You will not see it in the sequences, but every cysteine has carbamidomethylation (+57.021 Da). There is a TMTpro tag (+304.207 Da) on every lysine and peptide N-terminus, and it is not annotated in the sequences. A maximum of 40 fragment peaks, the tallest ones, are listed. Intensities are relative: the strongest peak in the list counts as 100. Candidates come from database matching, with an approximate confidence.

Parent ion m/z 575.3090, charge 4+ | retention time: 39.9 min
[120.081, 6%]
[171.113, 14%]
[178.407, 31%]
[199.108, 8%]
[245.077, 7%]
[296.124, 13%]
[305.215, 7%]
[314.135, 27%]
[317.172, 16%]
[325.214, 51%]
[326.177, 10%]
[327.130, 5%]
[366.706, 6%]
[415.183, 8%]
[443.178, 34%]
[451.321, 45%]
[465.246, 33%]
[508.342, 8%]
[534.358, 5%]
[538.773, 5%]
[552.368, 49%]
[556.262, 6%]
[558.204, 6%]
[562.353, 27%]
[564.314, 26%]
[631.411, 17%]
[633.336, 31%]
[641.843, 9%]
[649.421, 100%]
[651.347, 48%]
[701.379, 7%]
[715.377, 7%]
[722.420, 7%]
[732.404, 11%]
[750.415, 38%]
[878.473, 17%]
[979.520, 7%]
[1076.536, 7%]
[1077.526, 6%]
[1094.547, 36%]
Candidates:
1. CVSVQTDPTDEIPTK: 99%
Modifications: only the fixed ones | Monoisotopic mass: 2297.2070 Da | Mass error: -0.0 ppm | Backbone bonds with an ion: 10 of 14 | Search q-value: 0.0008 | Source protein: Protein SON (SON, P18583) | Position in protein: 92-106 | Protein's organism: Homo sapiens | Measured neutral mass: 2297.207 Da
Peak identities: int PT-CO (171.113); int PT (199.108); int DE (245.077); int TDP-H2O (296.124); cleaved tag (305.215); int TDP (314.135); y3++ (325.214); int TDPT (415.183); int PTDE (443.178); y1 (451.321); b1 (465.246); y2-H2O (534.358); y2 (552.368); int PTDEI (556.262); b2 (564.314); y3-H2O (631.411); b3-H2O (633.336); y3 (649.421); b3 (651.347); a4 (722.420); b4-H2O (732.404); b4 (750.415); b5 (878.473); b6 (979.520); b7-H2O (1076.536); b7-NH3 (1077.526); b7 (1094.547)

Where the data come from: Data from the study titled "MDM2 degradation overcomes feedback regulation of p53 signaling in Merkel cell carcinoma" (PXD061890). This one is from Homo sapiens. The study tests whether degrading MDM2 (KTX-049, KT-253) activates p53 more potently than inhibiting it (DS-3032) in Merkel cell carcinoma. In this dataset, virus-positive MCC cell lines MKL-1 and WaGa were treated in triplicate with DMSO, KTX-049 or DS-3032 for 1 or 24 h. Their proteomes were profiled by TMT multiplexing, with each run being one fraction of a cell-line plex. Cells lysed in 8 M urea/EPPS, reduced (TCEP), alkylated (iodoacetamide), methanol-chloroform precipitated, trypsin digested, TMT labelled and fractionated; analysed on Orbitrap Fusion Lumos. The proteins underwent trypsin digestion. Spectra were acquired by HCD fragmentation; the instrument was Orbitrap Fusion Lumos.